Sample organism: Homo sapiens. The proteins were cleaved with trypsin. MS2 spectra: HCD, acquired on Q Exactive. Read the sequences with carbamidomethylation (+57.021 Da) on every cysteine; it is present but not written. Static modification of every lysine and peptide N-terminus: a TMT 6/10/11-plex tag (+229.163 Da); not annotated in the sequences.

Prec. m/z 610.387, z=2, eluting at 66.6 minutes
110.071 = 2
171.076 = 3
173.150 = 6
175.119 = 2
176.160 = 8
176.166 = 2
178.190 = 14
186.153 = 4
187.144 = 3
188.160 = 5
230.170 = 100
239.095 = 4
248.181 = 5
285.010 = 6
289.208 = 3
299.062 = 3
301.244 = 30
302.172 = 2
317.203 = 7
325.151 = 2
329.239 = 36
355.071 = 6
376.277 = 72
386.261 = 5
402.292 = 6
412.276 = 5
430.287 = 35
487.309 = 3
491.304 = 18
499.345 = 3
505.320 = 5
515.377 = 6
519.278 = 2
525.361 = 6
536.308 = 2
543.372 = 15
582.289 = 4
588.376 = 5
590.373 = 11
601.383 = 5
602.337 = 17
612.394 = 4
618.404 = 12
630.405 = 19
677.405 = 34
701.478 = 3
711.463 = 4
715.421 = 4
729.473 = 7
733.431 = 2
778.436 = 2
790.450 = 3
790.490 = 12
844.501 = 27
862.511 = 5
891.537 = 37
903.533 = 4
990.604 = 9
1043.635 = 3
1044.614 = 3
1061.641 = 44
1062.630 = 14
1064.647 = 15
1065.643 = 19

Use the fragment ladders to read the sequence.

Neutral precursor mass: 1218.759 Da, from m/z 610.387 at charge 2+.

We read the y series from the C-terminus, starting from water plus a proton (19.018):
y1 376.277: +357.259 = K(+229.16)
y2 491.304: +115.027 = D
y3 590.373: +99.069 = V
y4 677.405: +87.032 = S
y5 790.490: +113.085 = L/I
y6 891.537: +101.047 = T
From: last y ion; to: whole peptide (MH+); difference: 328.23 = V with the terminal +229.16

b-ion series, N-terminus onward, starting at 1.007 (a proton):
b1 329.239: +328.232 = V with the terminal +229.16
b2 430.287: +101.048 = T
b3 543.372: +113.085 = L/I
b4 630.405: +87.033 = S
b5 729.473: +99.068 = V
b6 844.501: +115.028 = D
MH+ - H2O - last b ion: 357.26 = K(+229.16)

VTISVDK matches; calculated mass 1218.759 Da. The ladders do not distinguish L from I.

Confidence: 0.85
Also possible: VTLSVDK, 0.15
Explained peaks (first sequence):
230.17  cleaved tag
376.28  y1
891.54  y6
329.24  b1
430.29  b2
677.41  y4
301.24  a1
844.50  b6
630.41  b4
491.30  y2
543.37  b3
790.49  y5
590.37  y3
729.47  b5
402.29  a2
515.38  a3
525.36  b3-H2O
601.38  p-H2O²⁺
412.28  b2-H2O
612.39  b4-H2O
711.46  b5-H2O
701.48  a5
302.17  internal-TIS
Further peaks fit a co-eluting peptide: SLGDLEK (2+), giving b3 487.31, y2 505.32, b4 602.34, y3 618.40, b5 715.42, y4 733.43, y5 790.45, y6 903.53